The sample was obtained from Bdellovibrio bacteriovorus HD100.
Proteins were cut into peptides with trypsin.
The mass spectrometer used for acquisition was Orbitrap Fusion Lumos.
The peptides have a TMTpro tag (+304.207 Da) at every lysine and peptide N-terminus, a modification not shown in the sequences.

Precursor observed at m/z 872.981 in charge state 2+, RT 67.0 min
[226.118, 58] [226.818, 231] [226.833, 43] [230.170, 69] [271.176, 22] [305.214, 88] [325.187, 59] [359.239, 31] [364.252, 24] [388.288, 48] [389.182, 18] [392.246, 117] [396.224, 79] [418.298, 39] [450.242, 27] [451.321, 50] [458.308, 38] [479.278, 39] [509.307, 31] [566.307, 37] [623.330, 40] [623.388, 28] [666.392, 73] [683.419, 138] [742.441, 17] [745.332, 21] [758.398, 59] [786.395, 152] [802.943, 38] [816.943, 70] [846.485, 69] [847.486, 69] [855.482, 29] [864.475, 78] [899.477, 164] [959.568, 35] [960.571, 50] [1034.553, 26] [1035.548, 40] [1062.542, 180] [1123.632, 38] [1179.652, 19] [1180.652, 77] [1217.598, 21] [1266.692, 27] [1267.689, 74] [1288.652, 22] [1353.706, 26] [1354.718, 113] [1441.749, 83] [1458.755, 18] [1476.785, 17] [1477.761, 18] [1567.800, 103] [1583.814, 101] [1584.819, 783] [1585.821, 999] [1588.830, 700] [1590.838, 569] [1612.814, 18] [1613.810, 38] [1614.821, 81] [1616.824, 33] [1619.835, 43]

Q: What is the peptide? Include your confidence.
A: SSSGYLYPQVALR [confident, 99%]

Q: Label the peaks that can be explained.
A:
| m/z | ion |
|---|---|
| 271.176 | y2-NH3 |
| 305.214 | intact tag |
| 359.239 | y3 |
| 364.252 | a1 |
| 392.246 | b1 |
| 458.308 | y4 |
| 479.278 | b2 |
| 566.307 | b3 |
| 623.330 | b4 |
| 666.392 | y6-NH3 |
| 683.419 | y6 |
| 758.398 | a5 |
| 786.395 | b5 |
| 846.485 | y7 |
| 847.486 | y7 iso1 |
| 864.475 | parent-NH3++ |
| 899.477 | b6 |
| 959.568 | y8 |
| 1034.553 | a7 |
| 1062.542 | b7 |
| 1179.652 | y10 |
| 1266.692 | y11 |
| 1353.706 | y12 |

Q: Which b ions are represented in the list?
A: b1, b2, b3, b4, b5, b6 and b7.

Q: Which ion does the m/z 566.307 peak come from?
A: At m/z 566.307 the ion is b3, which denotes the first 3 residues (SSS), charge 1+.